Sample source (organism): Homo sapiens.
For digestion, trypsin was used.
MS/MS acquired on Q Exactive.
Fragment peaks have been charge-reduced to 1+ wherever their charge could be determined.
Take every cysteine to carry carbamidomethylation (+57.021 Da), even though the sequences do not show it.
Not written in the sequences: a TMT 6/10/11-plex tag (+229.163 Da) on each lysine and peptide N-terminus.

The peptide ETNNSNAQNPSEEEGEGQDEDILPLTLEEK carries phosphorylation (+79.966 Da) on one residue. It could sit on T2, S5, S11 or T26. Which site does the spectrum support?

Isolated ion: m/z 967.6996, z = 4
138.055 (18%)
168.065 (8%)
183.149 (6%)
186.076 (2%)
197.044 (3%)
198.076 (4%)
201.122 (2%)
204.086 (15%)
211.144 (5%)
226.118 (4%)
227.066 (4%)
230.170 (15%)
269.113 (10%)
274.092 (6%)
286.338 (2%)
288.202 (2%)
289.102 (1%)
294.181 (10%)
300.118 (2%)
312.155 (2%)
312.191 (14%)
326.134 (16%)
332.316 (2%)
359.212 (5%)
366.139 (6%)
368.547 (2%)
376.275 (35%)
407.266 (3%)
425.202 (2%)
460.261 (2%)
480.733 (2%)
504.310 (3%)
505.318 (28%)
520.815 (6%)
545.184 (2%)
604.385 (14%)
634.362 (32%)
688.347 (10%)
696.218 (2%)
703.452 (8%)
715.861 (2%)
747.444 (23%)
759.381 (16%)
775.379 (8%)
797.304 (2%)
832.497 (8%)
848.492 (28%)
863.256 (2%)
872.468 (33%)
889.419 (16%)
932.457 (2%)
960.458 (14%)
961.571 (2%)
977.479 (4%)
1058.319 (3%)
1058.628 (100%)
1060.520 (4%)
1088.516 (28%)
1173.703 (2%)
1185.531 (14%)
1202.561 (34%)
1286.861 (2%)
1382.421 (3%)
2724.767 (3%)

The site of modification is S11; the peptide is ETNNSNAQNPS(ph)EEEGEGQDEDILPLTLEEK. Localization to S11 is in line with b_6 at 889.419, b_8 at 1088.516 and b_9 at 1202.561; localization to S5 is not. Placement on S11 fits b_6 at 889.419, b_8 at 1088.516 and b_9 at 1202.561; placement on T2 does not. The ion evidence from y_5 at 848.492, y_6 at 961.571 and y_7 at 1058.628 matches a modified S11 and not a modification on T26.

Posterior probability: 99%
Annotated peaks: y_1 +K 376.28, y_2 +E 505.32, y_3 +E 634.36, y_4 +L 747.44, y_5 +T 848.49, y_6 +L 961.57, y_7 +P 1058.63, b_1 +E 359.21, b_2 +T 460.26, b_4 +NN 688.35, b_5 +S 775.38, b_6 +N 889.42, b_7 +A 960.46, b_8 +Q 1088.52, b_9 +N 1202.56, y_7-H2O²⁺ 520.82, b_9-NH3 1185.53, a_7 932.46, a_8 1060.52, int(LP-CO) 183.15, int(LP) 211.14, int(PLT-H2O) 294.18, int(PLT) 312.19, intact tag 230.17